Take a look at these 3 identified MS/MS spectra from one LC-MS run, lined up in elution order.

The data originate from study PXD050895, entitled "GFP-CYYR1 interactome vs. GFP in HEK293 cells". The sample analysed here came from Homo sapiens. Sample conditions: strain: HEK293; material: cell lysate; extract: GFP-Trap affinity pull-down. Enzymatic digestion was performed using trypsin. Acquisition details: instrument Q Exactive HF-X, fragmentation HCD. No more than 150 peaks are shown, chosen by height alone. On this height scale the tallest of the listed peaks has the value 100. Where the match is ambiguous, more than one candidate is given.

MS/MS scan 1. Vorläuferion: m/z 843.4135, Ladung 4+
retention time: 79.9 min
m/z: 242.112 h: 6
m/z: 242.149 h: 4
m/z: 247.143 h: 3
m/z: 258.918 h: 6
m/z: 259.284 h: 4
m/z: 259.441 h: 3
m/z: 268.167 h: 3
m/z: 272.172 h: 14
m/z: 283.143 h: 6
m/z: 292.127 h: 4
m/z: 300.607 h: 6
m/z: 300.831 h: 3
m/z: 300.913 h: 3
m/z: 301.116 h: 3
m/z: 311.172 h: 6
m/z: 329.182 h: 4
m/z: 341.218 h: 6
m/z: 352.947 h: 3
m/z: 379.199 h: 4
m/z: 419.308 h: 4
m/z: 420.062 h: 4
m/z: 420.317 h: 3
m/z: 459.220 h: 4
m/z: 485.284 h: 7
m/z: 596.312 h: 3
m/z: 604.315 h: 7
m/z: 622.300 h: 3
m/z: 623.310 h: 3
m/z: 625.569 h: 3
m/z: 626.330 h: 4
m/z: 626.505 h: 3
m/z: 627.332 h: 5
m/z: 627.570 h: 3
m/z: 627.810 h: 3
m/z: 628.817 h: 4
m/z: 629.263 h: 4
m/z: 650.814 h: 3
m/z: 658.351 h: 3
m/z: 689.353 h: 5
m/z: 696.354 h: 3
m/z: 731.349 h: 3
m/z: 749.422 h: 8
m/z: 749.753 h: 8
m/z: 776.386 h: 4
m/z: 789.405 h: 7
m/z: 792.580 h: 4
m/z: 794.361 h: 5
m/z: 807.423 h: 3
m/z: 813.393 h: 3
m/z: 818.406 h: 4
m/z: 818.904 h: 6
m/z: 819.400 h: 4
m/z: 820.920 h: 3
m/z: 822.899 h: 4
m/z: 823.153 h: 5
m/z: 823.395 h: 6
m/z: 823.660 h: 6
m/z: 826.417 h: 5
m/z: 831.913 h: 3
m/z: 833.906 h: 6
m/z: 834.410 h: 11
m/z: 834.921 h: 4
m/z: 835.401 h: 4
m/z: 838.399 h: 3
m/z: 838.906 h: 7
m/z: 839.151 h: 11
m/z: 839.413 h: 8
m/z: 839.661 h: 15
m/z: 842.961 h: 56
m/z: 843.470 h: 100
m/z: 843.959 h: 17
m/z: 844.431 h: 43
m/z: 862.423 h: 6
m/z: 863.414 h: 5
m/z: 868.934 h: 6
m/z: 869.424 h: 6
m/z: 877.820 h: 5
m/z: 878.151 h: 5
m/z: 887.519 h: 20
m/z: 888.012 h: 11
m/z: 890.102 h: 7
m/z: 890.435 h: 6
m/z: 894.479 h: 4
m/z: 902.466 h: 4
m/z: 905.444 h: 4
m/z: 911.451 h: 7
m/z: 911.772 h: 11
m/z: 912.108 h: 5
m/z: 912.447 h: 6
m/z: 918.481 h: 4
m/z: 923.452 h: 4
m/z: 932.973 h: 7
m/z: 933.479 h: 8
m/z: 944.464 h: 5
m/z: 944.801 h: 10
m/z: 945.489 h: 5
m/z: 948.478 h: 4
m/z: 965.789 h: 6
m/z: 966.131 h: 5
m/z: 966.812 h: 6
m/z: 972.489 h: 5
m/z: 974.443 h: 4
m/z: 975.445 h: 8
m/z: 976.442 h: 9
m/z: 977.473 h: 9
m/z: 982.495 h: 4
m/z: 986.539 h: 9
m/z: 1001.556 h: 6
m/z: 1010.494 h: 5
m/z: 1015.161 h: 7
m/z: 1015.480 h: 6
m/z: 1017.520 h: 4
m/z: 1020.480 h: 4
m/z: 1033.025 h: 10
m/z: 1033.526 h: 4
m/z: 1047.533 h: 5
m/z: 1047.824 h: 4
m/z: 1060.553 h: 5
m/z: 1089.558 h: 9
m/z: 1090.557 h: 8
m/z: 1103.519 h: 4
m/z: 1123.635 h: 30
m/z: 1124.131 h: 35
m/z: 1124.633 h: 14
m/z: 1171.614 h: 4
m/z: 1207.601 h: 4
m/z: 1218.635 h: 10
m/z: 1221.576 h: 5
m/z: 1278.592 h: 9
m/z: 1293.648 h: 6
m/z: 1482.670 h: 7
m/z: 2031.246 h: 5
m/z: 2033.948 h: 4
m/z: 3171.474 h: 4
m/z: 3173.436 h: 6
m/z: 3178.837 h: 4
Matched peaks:
- y7, 789.405
- y10, 1060.553
- y11, 1207.601
- y11^2+, 604.315
- y15^2+, 818.406
- y16^2+, 868.934
- y17^2+, 932.973
- y18^2+, 982.495
- y19^2+, 1033.025
- y20^2+, 1089.558
- y23^3+, 862.423
- y24^3+, 911.451
- y25^3+, 965.789
- y27^3+, 1047.824
- b3, 329.182
- b3-H2O, 311.172
- b4-NH3, 459.220
- b5-NH3, 622.300
- precursor-H2O^4+, 838.906
- precursor-NH3^4+, 839.151
- y15^2+ isotope, 818.904
- y15^2+ 2nd isotope, 819.400
- y17^2+ isotope, 933.479
- y25^3+ isotope, 966.131
- y19^2+ isotope, 1033.526
Peptide matches: {"QTVFYM(ox)EDYLTVKTGEEIFGTIGM(ox)RPNAK": "90%"}

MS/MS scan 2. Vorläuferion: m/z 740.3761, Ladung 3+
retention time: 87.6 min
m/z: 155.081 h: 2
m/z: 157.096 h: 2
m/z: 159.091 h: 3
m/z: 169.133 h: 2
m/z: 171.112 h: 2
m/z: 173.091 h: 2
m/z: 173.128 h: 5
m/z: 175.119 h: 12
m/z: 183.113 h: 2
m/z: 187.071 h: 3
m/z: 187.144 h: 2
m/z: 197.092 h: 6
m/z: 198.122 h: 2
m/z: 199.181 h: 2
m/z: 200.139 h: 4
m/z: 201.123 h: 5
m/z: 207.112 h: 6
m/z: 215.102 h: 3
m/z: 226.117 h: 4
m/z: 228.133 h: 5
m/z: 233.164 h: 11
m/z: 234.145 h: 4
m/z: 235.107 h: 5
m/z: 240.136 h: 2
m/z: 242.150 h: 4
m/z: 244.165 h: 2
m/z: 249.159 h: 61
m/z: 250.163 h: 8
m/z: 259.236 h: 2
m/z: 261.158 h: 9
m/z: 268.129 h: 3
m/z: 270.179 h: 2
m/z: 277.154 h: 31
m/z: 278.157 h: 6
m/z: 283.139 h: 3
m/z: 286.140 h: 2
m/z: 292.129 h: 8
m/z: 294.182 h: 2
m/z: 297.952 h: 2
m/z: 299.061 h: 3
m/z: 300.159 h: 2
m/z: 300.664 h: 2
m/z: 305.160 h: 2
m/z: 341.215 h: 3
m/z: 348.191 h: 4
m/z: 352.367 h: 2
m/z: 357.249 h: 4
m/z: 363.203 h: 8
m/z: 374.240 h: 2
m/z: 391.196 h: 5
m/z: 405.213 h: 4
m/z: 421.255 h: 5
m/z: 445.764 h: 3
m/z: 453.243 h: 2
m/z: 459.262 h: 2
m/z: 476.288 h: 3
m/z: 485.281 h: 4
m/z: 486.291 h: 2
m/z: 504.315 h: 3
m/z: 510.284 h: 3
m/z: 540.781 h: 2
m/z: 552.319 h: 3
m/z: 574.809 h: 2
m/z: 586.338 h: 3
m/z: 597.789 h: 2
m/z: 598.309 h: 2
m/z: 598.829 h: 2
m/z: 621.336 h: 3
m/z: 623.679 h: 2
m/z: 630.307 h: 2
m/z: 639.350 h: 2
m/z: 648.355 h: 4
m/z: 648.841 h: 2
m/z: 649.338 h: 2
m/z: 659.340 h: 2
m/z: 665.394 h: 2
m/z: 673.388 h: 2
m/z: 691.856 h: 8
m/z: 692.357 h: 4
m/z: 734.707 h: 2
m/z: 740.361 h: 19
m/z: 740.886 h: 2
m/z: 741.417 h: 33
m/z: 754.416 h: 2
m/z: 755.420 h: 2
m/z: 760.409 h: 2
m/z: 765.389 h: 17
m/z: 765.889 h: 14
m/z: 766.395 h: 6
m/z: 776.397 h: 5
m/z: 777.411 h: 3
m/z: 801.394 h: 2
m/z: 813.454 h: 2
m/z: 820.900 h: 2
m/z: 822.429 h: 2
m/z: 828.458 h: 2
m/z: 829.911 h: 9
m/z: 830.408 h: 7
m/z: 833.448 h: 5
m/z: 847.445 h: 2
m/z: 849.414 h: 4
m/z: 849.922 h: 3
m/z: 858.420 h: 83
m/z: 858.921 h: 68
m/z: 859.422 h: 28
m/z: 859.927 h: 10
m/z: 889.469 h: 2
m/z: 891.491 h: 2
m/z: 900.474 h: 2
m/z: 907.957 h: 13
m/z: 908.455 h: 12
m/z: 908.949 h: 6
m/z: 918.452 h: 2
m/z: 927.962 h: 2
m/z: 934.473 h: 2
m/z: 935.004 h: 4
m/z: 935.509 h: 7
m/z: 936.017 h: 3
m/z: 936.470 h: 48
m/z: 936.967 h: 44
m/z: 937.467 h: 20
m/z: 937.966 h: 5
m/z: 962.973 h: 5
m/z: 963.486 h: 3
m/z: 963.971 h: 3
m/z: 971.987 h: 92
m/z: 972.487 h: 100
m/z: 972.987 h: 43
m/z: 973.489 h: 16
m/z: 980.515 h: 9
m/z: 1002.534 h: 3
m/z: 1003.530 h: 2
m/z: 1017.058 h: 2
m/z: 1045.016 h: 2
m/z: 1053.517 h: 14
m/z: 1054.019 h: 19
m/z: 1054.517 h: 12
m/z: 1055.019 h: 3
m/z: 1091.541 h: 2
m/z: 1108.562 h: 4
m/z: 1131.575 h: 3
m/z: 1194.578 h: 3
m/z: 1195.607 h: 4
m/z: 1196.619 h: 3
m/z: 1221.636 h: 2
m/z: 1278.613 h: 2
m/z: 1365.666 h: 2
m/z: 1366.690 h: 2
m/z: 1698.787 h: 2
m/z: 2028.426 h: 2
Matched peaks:
- y1, 175.119
- y3, 421.255
- y5, 621.336
- y7^2+, 445.764
- y8^2+, 510.284
- y9^2+, 574.809
- y11^2+, 691.856
- y12^2+, 765.389
- y13^2+, 829.911
- y14^2+, 858.420
- y15^2+, 907.957
- y16^2+, 936.470
- y17^2+, 971.987
- y18^2+, 1053.517
- b2, 277.154
- b3, 348.191
- b4, 405.213
- y2-NH3, 305.160
- y6-NH3, 760.409
- y8-NH3, 1002.534
- y9-NH3, 1131.575
- y11-NH3, 1365.666
- y13-H2O^2+, 820.900
- y14-H2O^2+, 849.414
- y16-NH3^2+, 927.962
- y17-H2O^2+, 962.973
- a2, 249.159
- precursor-NH3^3+, 734.707
- int GV, 157.096
- int GE, 187.071
- int YA-CO, 207.112
- int AGV, 228.133
- int YA, 235.107
- int VGE-H2O, 268.129
- int VGE, 286.140
- int YAG, 292.129
- int YAGV, 391.196
- a2 isotope, 250.163
- b2 isotope, 278.157
- y11^2+ isotope, 692.357
- y12^2+ isotope, 765.889
- y12^2+ 2nd isotope, 766.395
- y13^2+ isotope, 830.408
- y14-H2O^2+ isotope, 849.922
- y14^2+ isotope, 858.921
- y14^2+ 2nd isotope, 859.422
- y14^2+ 3rd isotope, 859.927
- y15^2+ isotope, 908.455
- y15^2+ 2nd isotope, 908.949
- y16^2+ isotope, 936.967
- y16^2+ 2nd isotope, 937.467
- y16^2+ 3rd isotope, 937.966
- y17^2+ isotope, 972.487
- y17^2+ 2nd isotope, 972.987
- y17^2+ 3rd isotope, 973.489
- y8-NH3 isotope, 1003.530
- y18^2+ isotope, 1054.019
- y18^2+ 2nd isotope, 1054.517
- y18^2+ 3rd isotope, 1055.019
Peptide matches: {"IYAGVGEFSFEEIRAEVFR": "99%"}

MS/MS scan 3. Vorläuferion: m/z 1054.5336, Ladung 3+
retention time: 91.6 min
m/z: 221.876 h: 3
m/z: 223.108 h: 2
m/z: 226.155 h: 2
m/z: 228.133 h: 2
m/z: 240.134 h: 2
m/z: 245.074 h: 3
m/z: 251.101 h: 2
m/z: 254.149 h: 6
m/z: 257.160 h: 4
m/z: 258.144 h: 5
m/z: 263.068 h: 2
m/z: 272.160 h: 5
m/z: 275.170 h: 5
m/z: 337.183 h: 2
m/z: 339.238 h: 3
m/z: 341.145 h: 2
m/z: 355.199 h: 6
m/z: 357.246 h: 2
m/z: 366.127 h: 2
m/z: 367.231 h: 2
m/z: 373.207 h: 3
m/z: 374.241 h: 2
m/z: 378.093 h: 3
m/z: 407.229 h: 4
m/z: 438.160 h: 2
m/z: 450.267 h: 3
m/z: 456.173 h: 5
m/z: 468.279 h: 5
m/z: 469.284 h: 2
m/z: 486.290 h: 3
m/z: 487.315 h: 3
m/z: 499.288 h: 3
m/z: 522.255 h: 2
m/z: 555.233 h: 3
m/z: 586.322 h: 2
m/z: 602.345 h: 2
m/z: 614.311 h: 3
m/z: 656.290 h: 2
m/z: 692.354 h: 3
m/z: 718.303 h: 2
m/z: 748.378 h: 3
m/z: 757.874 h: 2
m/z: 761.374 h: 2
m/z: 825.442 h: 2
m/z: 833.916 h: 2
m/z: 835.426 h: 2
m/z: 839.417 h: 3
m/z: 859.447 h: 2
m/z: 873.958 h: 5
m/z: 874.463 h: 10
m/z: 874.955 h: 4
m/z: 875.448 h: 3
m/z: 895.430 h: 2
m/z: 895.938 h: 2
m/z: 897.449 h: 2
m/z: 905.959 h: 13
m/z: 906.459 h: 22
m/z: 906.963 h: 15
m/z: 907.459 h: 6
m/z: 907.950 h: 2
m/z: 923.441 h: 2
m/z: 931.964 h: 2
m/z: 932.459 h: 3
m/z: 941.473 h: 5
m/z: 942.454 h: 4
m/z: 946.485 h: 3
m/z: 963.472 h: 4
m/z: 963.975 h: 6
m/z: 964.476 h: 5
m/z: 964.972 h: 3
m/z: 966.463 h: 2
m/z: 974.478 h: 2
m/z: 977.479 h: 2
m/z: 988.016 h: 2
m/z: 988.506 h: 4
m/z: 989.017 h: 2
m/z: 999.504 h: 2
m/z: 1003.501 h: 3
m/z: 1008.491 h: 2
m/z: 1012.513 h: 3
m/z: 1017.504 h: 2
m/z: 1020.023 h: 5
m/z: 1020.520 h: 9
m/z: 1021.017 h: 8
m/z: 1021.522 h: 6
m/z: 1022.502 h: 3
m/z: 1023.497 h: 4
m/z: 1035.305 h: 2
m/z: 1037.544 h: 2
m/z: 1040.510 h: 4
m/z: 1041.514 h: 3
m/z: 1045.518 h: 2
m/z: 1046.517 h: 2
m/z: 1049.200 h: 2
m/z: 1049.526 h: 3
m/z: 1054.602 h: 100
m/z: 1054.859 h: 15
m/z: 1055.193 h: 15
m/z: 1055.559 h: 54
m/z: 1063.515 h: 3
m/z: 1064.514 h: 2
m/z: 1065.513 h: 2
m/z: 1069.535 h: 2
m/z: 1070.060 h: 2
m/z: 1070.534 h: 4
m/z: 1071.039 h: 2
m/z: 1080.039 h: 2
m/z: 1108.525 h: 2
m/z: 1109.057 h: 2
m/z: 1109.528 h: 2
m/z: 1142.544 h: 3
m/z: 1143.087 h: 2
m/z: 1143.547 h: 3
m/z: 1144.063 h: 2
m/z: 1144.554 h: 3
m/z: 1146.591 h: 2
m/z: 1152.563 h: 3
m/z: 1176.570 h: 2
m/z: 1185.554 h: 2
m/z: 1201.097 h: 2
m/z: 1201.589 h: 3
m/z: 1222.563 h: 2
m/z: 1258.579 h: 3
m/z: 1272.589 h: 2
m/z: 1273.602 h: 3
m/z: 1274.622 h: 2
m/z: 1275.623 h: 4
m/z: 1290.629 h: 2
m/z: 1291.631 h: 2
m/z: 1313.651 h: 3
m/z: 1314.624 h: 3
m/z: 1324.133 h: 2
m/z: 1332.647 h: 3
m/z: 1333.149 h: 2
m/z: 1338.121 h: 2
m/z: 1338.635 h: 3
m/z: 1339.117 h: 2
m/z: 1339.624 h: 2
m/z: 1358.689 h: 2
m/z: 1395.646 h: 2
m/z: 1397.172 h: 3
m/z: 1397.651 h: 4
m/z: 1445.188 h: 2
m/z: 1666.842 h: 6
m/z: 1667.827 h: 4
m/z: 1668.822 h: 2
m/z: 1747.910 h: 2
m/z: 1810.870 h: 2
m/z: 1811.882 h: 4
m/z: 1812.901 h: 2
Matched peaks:
- y2, 275.170
- y3, 374.241
- y4, 487.315
- y5, 602.345
- y7, 859.447
- y8, 946.485
- y10, 1146.591
- y14, 1666.842
- y14^2+, 833.916
- y17^2+, 1023.497
- y18^2+, 1080.039
- y20^2+, 1201.097
- y21^2+, 1274.622
- b5, 499.288
- b6, 614.311
- b7, 761.374
- b8, 874.463
- b9, 1003.501
- b12, 1358.689
- b13^2+, 748.378
- b17^2+, 1008.491
- b23^2+, 1338.121
- y2-H2O, 257.160
- y2-NH3, 258.144
- b17-H2O^2+, 999.504
- b20-H2O^2+, 1143.087
- b20-NH3^2+, 1143.547
- y20^2+ isotope, 1201.589
Peptide matches: {"LGAKEDFLEIQNHPFFESLSWADLVQK": "99%"}